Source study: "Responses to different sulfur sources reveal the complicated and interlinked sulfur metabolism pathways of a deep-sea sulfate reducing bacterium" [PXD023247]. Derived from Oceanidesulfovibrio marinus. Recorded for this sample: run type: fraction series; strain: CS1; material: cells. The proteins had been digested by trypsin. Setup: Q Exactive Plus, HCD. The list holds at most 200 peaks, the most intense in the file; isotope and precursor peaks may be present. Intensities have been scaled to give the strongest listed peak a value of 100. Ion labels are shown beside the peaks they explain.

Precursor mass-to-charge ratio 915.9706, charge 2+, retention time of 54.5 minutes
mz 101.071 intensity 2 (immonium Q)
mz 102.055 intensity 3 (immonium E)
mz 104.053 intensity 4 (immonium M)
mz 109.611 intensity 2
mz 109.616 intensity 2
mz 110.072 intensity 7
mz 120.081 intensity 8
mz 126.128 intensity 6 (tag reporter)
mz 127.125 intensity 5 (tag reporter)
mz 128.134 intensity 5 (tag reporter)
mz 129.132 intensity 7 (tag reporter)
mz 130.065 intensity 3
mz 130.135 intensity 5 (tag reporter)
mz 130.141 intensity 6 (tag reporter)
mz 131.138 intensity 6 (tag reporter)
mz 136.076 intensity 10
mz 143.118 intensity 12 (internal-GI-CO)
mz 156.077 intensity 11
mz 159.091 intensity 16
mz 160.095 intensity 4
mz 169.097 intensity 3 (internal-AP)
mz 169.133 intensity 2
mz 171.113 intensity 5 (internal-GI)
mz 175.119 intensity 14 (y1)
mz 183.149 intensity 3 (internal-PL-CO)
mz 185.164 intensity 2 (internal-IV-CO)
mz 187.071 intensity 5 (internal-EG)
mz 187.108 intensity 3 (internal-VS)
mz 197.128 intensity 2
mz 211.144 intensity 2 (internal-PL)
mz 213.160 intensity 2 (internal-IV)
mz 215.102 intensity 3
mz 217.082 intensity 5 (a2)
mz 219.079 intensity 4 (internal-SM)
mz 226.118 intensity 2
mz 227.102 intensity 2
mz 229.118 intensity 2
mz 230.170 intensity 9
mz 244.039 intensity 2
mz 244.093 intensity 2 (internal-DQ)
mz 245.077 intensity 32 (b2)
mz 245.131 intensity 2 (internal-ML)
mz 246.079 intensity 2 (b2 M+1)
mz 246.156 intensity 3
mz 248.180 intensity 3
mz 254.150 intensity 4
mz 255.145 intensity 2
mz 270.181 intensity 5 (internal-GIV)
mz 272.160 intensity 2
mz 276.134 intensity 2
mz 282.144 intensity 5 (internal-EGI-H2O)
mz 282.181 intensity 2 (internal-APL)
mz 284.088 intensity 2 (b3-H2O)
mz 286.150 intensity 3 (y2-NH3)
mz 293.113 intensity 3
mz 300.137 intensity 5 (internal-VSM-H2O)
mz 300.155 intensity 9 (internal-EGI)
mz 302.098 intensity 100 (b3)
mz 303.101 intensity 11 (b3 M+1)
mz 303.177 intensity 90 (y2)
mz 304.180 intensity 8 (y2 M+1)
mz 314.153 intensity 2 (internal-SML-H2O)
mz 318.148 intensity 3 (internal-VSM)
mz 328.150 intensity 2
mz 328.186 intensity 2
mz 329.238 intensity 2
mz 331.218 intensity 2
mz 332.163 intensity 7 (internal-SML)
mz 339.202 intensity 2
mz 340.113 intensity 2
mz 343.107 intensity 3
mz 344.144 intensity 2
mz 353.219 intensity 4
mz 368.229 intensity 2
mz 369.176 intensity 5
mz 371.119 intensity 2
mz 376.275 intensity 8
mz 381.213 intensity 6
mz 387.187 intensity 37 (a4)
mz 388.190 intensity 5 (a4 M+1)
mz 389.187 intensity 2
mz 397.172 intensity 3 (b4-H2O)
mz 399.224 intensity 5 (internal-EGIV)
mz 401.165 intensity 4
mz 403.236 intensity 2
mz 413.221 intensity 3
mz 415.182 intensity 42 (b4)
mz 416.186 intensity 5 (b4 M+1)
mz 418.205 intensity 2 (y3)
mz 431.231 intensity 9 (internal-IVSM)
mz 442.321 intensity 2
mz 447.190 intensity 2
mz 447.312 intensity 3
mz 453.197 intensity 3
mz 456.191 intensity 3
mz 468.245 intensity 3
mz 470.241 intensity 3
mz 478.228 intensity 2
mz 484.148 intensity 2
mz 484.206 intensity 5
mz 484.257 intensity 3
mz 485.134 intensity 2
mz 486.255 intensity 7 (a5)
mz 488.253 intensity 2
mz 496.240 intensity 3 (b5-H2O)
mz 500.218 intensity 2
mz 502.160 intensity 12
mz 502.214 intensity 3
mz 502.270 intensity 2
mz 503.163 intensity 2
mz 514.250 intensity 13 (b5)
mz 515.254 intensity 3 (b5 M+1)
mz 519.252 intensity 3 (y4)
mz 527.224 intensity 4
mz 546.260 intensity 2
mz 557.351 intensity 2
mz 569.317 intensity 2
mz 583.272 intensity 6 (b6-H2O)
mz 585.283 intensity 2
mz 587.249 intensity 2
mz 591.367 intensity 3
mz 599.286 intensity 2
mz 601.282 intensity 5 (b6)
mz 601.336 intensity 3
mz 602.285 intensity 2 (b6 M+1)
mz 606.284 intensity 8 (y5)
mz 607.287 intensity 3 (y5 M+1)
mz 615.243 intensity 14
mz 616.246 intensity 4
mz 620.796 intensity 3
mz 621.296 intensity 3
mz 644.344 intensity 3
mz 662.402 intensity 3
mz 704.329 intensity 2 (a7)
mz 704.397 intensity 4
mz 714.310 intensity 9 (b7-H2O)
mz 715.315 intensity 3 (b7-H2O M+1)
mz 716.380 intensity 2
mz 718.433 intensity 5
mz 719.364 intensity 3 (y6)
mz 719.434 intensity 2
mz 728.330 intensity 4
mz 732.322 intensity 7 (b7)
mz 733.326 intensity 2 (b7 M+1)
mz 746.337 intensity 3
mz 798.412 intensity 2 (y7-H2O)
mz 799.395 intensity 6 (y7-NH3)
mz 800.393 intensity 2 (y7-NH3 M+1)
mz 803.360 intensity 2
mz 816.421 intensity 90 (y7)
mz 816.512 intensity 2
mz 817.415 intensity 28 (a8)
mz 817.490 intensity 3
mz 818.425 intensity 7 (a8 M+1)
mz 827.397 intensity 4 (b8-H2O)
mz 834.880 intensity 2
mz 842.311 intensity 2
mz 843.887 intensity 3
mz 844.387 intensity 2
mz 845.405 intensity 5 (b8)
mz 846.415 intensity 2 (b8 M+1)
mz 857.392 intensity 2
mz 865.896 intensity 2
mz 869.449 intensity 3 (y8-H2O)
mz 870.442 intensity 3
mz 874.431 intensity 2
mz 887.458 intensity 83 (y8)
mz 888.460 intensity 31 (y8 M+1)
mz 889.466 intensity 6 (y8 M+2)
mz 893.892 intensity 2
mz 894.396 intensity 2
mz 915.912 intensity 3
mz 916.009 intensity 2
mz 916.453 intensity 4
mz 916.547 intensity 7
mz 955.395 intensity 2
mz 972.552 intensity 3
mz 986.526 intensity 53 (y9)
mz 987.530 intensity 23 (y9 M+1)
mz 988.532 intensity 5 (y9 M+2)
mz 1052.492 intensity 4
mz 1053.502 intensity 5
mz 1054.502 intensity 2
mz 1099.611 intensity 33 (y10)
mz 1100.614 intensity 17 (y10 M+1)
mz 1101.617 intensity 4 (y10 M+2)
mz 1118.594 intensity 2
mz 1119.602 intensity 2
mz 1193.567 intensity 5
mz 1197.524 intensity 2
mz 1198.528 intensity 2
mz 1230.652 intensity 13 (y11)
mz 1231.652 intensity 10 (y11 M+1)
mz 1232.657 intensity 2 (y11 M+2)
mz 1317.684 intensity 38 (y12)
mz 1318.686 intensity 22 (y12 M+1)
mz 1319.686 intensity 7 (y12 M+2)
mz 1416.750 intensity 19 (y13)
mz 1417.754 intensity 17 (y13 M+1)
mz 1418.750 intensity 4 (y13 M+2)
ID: DEGIVSMLVAPLSTDQR - 99%
Calculated mass: 1829.9193 Da
Explained intensity: 76%
Protein: GAF domain-containing protein (DQK91_11215, A0A6P1ZK94)
Residues: 110-126
Protein's organism: Oceanidesulfovibrio marinus
Observed mass: 1829.927 Da
Residues whose order the peaks leave open: D1-E2